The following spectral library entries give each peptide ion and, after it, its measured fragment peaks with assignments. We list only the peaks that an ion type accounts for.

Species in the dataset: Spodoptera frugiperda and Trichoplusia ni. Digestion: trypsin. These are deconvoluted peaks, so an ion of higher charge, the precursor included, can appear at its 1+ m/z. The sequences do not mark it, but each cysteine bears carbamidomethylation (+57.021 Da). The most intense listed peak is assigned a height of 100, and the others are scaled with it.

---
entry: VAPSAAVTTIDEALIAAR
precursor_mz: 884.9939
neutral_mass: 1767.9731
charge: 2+
mz: [143.118, 157.098, 167.082, 171.113, 175.119, 185.092, 230.113, 238.119, 242.149, 246.156, 256.130, 317.194, 327.167, 337.187, 355.199, 408.224, 426.235, 430.277, 469.275, 479.264, 497.272, 527.284, 543.365, 568.345, 596.347, 614.400, 743.443, 858.469, 971.553, 1054.584, 1072.600, 1155.637, 1173.649, 1272.717, 1325.748, 1343.753, 1414.791, 1501.832, 1580.861, 1598.878]
rel: [2, 2, 3, 2, 3, 5, 1, 11, 1, 1, 13, 4, 27, 1, 2, 5, 14, 3, 3, 2, 9, 2, 2, 1, 2, 5, 13, 22, 21, 1, 35, 4, 100, 44, 1, 35, 14, 8, 2, 14]
ion: ["a2", "PS-CO internal", "PS-H2O internal", "b2", "y1", "PS internal", "SAA internal", "APS-H2O internal", "AAV internal", "y2", "APS internal", "y3", "APSA internal", "b4-H2O", "b4", "b5-H2O", "b5", "y4", "a6", "b6-H2O", "b6", "PSAAVT internal", "y5", "a7", "b7", "y6", "y7", "y8", "y9", "y10-H2O", "y10", "y11-H2O", "y11", "y12", "y13-H2O", "y13", "y14", "y15", "y16-H2O", "y16"]
Match probability: 0.99

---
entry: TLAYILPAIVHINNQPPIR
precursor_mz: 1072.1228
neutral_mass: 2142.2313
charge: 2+
mz: [136.076, 169.097, 175.119, 187.145, 215.139, 235.109, 249.160, 277.155, 282.180, 286.176, 348.193, 381.251, 421.245, 431.230, 449.241, 482.309, 544.313, 544.805, 562.325, 631.395, 657.400, 838.458, 951.539, 1088.600, 1187.664, 1300.749, 1371.783, 1451.814, 1468.839, 1581.927, 1695.006]
rel: [1, 1, 2, 2, 5, 2, 1, 1, 2, 13, 3, 1, 5, 4, 11, 5, 7, 2, 5, 2, 1, 5, 5, 14, 11, 4, 2, 5, 100, 25, 3]
ion: ["immonium Y", "PA internal", "y1", "a2", "b2", "AY internal", "YI-CO internal", "YI internal", "LPA internal", "b3", "LAY internal", "PAIV internal", "a4", "b4-H2O", "b4", "y4", "b5-H2O", "y9^2", "b5", "PAIVHI internal", "b6-H2O", "y7", "y8", "y9", "y10", "y11", "y12", "y13-NH3", "y13", "y14", "y15"]
Match probability: 0.99

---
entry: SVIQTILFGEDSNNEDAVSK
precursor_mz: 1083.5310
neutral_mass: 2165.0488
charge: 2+
mz: [129.103, 159.113, 187.108, 234.145, 242.150, 300.192, 315.205, 325.188, 343.200, 404.252, 511.289, 529.303, 624.371, 963.438, 1078.477, 1264.529, 1411.592, 1524.692]
rel: [7, 9, 12, 40, 36, 10, 8, 34, 11, 13, 42, 16, 27, 30, 11, 91, 100, 70]
ion: ["y1-H2O", "a2", "b2", "y2", "IQ internal", "b3", "y3-H2O", "IQT-H2O internal", "IQT internal", "y4", "b5-H2O", "b5", "b6-H2O", "y9", "y10", "y12", "y13", "y14"]
Match probability: 0.99